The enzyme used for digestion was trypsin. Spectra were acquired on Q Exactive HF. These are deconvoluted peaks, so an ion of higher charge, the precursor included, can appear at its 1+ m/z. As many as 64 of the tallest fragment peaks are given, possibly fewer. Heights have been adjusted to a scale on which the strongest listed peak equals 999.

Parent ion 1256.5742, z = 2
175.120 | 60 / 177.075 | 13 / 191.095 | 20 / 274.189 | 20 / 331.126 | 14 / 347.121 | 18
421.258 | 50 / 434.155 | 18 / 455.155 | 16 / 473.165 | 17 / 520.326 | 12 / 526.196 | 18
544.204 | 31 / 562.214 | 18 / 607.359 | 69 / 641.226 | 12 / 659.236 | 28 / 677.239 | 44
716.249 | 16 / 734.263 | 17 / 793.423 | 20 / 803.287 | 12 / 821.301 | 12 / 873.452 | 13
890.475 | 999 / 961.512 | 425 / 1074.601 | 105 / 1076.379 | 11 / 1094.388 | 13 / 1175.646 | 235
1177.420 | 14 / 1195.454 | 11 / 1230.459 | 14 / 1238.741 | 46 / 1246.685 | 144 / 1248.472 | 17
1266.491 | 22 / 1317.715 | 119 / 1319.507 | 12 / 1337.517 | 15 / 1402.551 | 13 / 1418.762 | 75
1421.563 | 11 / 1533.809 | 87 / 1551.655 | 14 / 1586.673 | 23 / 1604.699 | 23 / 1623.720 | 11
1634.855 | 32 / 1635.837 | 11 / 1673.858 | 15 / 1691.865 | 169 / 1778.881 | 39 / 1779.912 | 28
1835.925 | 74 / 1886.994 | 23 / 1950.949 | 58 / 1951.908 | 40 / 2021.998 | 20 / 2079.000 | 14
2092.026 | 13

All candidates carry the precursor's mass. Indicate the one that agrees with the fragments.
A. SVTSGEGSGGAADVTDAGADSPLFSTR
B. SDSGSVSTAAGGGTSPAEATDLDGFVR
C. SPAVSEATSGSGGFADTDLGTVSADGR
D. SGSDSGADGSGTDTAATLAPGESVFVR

D = SGSDSGADGSGTDTAATLAPGESVFVR. Counting the matched b and y ions gives 2 for A, 6 for B, 1 for C and 32 for D.

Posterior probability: 99%
Peaks accounted for:
mz,ion
890.48,y8
961.51,y9
1175.65,y11
1691.87,y17
1246.69,y12
1317.72,y13
1074.60,y10
1533.81,y15
1418.76,y14
1835.93,y19
607.36,y5
175.12,y1
1950.95,y20
421.26,y3
677.24,b8
1778.88,y18
1634.86,y16
544.20,b7-H2O
659.24,b8-H2O
1266.49,b15
793.42,y7
274.19,y2
2022.00,y21
347.12,b4
434.16,b5
562.21,b7
734.26,b9
1248.47,b15-H2O
473.17,b6-H2O
716.25,b9-H2O
1337.52,b16
1673.86,y17-H2O
1177.42,b14-H2O
331.13,internal-DSGA
1551.66,b18
2079.00,y22
873.45,y8-NH3
1094.39,b13
1319.51,b16-H2O
520.33,y4
821.30,b10
803.29,b10-H2O
1195.45,b14
1076.38,b13-H2O